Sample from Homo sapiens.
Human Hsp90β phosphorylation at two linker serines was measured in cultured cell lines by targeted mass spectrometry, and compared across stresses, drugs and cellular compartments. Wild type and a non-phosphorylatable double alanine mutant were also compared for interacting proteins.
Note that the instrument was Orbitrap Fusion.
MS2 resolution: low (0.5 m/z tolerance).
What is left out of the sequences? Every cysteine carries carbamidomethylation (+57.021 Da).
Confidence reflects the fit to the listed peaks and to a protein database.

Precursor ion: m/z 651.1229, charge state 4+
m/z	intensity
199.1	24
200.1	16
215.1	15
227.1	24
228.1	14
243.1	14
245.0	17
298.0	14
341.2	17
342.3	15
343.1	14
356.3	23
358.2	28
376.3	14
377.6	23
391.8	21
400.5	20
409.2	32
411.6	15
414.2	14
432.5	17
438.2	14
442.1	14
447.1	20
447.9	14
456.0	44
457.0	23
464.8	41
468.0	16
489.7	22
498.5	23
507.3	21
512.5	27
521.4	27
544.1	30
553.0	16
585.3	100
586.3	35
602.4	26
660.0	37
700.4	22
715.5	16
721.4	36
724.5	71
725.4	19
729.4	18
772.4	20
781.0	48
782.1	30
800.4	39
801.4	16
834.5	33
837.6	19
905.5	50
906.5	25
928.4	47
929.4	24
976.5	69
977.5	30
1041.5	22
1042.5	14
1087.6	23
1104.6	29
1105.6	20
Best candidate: EK(+8)R(+10)PEAAQLLEDVQAALK(+8)PFSVK(+8) [very strong, 99%]
PTMs: a heavy SILAC label on K2, a heavy SILAC label on R3, a heavy SILAC label on K18 and a heavy SILAC label on K23
Chemical formula: C91[13C]24H191N21[15N]10O35
Error: -0.1 ppm
Intensity explained: 56%
Source protein: Cysteine--tRNA ligase, cytoplasmic (CARS1, P49589)
Measured neutral mass: 2600.462 Da
Explained peaks: 341.2 (y3), 414.2 (b3-H2O), 464.8 (b8++), 521.4 (b9++), 585.3 (y5), 586.3 (y5 13C), 602.4 (y11++), 660.0 (y12++), 715.5 (y13-H2O++), 721.4 (y6), 724.5 (y13++), 729.4 (b6), 781.0 (y14++), 800.4 (b7), 801.4 (b7 13C), 834.5 (y7), 837.6 (y15++), 905.5 (y8), 906.5 (y8 13C), 928.4 (b8), 929.4 (b8 13C), 976.5 (y9), 977.5 (y9 13C), 1041.5 (b9), 1042.5 (b9 13C), 1087.6 (y10-NH3), 1104.6 (y10), 1105.6 (y10 13C)